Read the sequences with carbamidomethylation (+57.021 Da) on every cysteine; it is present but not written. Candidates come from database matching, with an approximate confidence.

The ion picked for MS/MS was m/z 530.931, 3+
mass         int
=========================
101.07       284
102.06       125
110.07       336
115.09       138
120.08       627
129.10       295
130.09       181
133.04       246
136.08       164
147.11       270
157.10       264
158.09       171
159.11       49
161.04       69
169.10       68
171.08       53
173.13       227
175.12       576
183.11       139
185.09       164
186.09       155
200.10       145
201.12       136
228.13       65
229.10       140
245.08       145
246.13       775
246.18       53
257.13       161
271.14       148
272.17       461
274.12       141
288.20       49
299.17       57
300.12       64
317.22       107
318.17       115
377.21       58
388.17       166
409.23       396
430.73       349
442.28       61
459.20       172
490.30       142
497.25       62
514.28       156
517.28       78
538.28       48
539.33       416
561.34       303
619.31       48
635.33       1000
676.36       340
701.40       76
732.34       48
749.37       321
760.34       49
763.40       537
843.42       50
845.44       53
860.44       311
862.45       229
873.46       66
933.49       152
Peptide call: CLNAAQALNPEHPR, probability 0.99
Mods: only the fixed ones; Calculated mass: 1589.7733 Da; Matched intensity: 50%; Bond coverage: 11 of 13; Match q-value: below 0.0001; Protein's organism: Neurospora crassa; Observed mass: 1589.771 Da; Residues whose order the peaks leave open: C1-L2, A5-Q6
Peak assignments:
* 101.07 = immonium Q
* 102.06 = immonium E
* 110.07 = immonium H
* 133.04 = a1
* 158.09 = y1-NH3
* 175.12 = y1
* 186.09 = NA internal
* 200.10 = AQ internal
* 228.13 = LN internal
* 246.13 = a2
* 257.13 = NAA internal
* 271.14 = AAQ internal
* 272.17 = y2
* 274.12 = b2
* 299.17 = LNA internal
* 318.17 = y5^2
* 388.17 = b3
* 409.23 = y3
* 459.20 = b4
* 538.28 = y4
* 635.33 = y5
* 732.34 = y6-NH3
* 749.37 = y6
* 845.44 = y7-NH3
* 862.45 = y7
* 933.49 = y8

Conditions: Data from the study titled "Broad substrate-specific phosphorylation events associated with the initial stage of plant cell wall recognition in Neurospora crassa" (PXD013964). Sample from Neurospora crassa. Conditions of this sample: strain: FGSC 2489; genotype: wild type; medium: Vogel's salts, pre-grown on 2% sucrose; treatment: D-xylose; dose: 2 mM; time: 2 minute. The proteins underwent trypsin digestion. The measurements were made on Q Exactive.